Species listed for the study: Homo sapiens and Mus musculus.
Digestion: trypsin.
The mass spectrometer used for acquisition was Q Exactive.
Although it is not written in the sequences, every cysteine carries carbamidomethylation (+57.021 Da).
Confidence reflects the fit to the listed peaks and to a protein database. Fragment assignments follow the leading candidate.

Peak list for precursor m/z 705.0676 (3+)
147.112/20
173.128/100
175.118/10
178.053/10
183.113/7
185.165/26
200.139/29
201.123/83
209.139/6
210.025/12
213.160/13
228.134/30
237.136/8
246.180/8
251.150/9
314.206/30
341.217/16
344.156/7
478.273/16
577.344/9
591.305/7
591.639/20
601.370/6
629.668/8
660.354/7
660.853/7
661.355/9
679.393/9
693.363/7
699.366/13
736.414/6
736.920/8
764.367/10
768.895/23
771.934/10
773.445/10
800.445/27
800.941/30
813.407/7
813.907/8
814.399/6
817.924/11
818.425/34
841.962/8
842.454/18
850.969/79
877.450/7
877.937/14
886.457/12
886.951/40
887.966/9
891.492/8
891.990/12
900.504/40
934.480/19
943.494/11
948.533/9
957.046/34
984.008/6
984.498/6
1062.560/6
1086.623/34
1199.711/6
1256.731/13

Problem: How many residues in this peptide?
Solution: 21 residues in total.

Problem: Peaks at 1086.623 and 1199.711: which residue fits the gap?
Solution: The observed gap, 113.088, agrees with the residue mass of leucine or isoleucine (L/I), 113.084.

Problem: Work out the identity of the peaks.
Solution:
* 173.128 = a2
* 175.118 = y1
* 183.113 = b2-H2O
* 185.165 = internal VI-CO
* 201.123 = b2
* 213.160 = internal VI
* 228.134 = internal GIG
* 314.206 = b3
* 344.156 = internal TGAN
* 601.370 = y5
* 679.393 = y13++
* 736.414 = y14++
* 736.920 = y14++ M+1
* 771.934 = y15++
* 773.445 = y7
* 800.445 = y16++
* 800.941 = y16++ M+1
* 841.962 = y17-H2O++
* 842.454 = y17-NH3++
* 850.969 = y17++
* 891.492 = y18-H2O++
* 891.990 = y18-NH3++
* 900.504 = y18++
* 948.533 = y19-NH3++
* 957.046 = y19++
* 1086.623 = y10
* 1199.711 = y11
* 1256.731 = y12

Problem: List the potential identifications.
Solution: TVIVTGANTGIGKQTALELAR
Match confidence: 0.99